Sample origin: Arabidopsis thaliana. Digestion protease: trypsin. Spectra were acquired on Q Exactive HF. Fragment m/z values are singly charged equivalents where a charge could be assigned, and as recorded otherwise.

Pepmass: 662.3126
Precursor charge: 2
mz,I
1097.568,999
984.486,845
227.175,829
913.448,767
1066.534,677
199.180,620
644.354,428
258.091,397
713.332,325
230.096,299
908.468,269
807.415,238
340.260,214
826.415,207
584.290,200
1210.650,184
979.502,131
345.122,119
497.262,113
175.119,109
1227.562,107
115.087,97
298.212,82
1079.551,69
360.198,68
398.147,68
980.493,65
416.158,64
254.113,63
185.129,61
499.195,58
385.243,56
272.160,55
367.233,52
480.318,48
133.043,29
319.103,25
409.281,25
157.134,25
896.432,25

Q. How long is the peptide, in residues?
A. Residue count: 11.

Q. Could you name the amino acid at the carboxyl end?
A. Arginine (R).

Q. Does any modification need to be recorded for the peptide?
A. Reportable modification: yes; carbamidomethylation on C2.

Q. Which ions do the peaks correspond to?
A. 175.12 is y1; 644.35 is y5; 807.42 is y6; 908.47 is y7; 979.50 is y8; 1066.53 is y9; 258.09 is b2; 345.12 is b3; 416.16 is b4; 398.15 is b4-H2O; 499.20 is b5-H2O; 230.10 is a2; 133.04 is imm. C(cam)

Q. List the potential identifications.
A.
1. PC[+57.0215]SATYPLMQR (confident, 99%)

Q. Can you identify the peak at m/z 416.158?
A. The ion at m/z 416.158 is b4, corresponding to the first 4 residues (PCSA), charge 1+.

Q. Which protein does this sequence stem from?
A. Phenylalanine ammonia-lyase 2 (PAL2, P45724), residues 583 to 593; it is shared, with other genes numbering 2.

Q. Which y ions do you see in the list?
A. y1, y5, y6, y7, y8 and y9.